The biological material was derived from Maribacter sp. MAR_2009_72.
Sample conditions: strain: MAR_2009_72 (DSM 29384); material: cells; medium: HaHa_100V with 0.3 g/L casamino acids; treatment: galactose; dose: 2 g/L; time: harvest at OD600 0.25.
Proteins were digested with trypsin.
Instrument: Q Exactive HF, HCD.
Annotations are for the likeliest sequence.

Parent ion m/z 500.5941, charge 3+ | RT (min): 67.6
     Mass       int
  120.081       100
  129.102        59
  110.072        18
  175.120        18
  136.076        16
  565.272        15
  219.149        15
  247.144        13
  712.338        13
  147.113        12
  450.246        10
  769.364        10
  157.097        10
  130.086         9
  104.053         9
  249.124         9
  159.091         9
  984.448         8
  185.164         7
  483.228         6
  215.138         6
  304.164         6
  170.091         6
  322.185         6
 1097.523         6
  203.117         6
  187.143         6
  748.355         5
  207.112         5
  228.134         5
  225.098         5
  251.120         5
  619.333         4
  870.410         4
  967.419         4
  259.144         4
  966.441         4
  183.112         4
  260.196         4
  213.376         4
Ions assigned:
ion	m/z
y1+	175.120
y2+	322.185
y3+	450.246
y4+	565.272
y5+	712.338
y6+	769.364
y7+	870.410
y8+	984.448
y9+	1097.523
b2+	157.097
b3+	304.164
y8-H2O+	966.441
y8-NH3+	967.419
a2+	129.102
internal VF-CO	219.149
internal IN	228.134
internal VF	247.144
imm. F	120.081
Putative peptide: GVFVINTGFDQFR [very high]
Molecular formula: C70H102N18O19
Monoisotopic mass: 1498.7569 Da
Error: +2.4 ppm
Matched intensity: 66%
Bond coverage: 11 of 12
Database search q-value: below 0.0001